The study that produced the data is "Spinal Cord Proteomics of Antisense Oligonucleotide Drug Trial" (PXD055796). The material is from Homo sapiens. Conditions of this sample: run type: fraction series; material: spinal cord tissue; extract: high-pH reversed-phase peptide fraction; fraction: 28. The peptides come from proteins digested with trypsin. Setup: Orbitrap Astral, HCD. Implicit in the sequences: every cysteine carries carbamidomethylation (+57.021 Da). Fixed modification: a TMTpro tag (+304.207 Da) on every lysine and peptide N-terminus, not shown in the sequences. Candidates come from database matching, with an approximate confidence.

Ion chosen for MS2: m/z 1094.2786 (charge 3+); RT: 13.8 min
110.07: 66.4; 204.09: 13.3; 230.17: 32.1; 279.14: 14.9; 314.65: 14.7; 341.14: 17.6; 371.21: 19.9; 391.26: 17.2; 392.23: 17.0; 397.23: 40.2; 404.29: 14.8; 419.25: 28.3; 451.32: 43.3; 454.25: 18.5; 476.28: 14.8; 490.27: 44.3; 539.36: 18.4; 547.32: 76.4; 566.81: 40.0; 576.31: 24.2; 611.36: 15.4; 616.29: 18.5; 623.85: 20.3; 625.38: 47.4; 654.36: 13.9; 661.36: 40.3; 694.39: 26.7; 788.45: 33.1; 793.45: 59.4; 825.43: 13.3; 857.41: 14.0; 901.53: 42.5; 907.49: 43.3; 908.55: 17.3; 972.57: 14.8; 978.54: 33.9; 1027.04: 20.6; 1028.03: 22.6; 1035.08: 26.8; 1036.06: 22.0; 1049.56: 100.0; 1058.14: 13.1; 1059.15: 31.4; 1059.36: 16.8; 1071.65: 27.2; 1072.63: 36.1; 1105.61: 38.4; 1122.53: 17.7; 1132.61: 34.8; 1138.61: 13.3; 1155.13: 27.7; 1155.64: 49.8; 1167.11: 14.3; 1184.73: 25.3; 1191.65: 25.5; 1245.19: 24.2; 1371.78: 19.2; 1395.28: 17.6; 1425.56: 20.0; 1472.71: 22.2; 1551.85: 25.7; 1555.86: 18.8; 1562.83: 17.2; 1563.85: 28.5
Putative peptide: NGAFVNAATLGAQETPLHLVALYSSK (prob. 99%)
Calculated monoisotopic mass: 3279.8113 Da | Mass error: +0.8 ppm | Backbone bonds with an ion: 15 of 25 | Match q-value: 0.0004 | Protein's organism: Homo sapiens | Precursor neutral mass: 3279.814 Da
Fragment assignments:
1049.56  b8
547.32  b3
110.07  H immonium
793.45  b5
1155.64  b20++ M+1
625.38  y3
451.32  y1
907.49  b6
901.53  y5
1105.61  b19++
1132.61  b9-H2O
978.54  b7
788.45  y4
419.25  b1
1155.13  b20++
694.39  b4
1184.73  y8
391.26  a1
476.28  b2
972.57  y6